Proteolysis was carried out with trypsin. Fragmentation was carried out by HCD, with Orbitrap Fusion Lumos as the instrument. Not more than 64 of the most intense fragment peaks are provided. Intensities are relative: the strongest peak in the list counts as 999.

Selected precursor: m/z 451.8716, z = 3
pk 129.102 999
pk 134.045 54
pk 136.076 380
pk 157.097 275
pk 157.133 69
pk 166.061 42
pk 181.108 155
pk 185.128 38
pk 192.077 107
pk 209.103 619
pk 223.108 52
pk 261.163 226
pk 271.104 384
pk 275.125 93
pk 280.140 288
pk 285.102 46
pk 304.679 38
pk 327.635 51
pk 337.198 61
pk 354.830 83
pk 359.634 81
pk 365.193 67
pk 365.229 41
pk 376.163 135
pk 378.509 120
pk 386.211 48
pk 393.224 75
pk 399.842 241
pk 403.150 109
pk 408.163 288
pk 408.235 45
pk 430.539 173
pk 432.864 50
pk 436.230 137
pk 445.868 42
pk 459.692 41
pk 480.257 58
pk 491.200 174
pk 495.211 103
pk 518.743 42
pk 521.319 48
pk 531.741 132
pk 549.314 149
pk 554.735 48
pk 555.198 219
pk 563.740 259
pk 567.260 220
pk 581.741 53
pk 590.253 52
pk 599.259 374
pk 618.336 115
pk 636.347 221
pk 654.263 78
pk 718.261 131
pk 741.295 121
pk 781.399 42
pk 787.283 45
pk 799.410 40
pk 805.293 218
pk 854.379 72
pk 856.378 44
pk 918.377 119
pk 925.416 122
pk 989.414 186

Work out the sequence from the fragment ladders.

The 3+ precursor at m/z 451.8716 corresponds to a neutral mass of 1352.593 Da.

y series from the C-terminal end, starting value H2O + H+ (19.018):
y1 134.045: +115.027 = D
y2 271.104: +137.059 = H
y3 408.163: +137.059 = H
y4 555.198: +147.035 = M(+15.99)
y5 718.261: +163.063 = Y
y6 805.293: +87.032 = S
y7 918.377: +113.084 = L/I
y8 989.414: +71.037 = A
Delta mass, final y ion to intact peptide (MH+): 364.19 = a gap, left open

We read the b series from the N-terminus, starting from a proton (1.007):
b 157.097: +156.090 = maybe R, or G + V; order not shown
b 365.193: +208.096 = maybe A + H; order not shown
b 436.230: +71.037 = A
b 549.314: +113.084 = L/I
b 636.347: +87.033 = S
b 799.410: +163.063 = Y

Combined: [156.090 Da][208.096 Da]ALSYM[Oxidation]HHD. These steps give only the mass of each gap. L is written for L/I.

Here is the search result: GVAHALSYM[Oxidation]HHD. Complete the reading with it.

GV accounts for the 156.090 gap (calc. 156.090).
AH accounts for the 208.096 gap (calc. 208.096).
Whole peptide: calculated 1352.593 Da, measured 1352.593.

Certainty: 0.99
Peaks accounted for: a2 (129.102), y1 (134.045), Y immonium (136.076), b2 (157.097), int. AL-CO (157.133), int. AH-CO (181.108), int. AL (185.128), int. AH (209.103), y2 (271.104), int. HH (275.125), int. AHA (280.140), int. M[Oxidation]H (285.102), y5-CH4SO²⁺ (327.635), a4 (337.198), y5²⁺ (359.634), b4 (365.193), y9³⁺ (376.163), int. AHAL (393.224), y10³⁺ (399.842), y6²⁺ (403.150), y3 (408.163), a5 (408.235), precursor-CH4SO³⁺ (430.539), y11³⁺ (432.864), b5 (436.230), precursor-H2O³⁺ (445.868), y7²⁺ (459.692), y4-CH4SO (491.200), y8²⁺ (495.211), a6 (521.319), y9-CH4SO²⁺ (531.741), b6 (549.314), y9-H2O²⁺ (554.735), y4 (555.198), y9²⁺ (563.740), y10-CH4SO²⁺ (567.260), y10-H2O²⁺ (590.253), y10²⁺ (599.259), b7-H2O (618.336), b7 (636.347), y5-CH4SO (654.263), y5 (718.261), y6-CH4SO (741.295), b8-H2O (781.399), y6-H2O (787.283), b8 (799.410), y6 (805.293), y7-CH4SO (854.379), y7 (918.377), y8-CH4SO (925.416), y8 (989.414)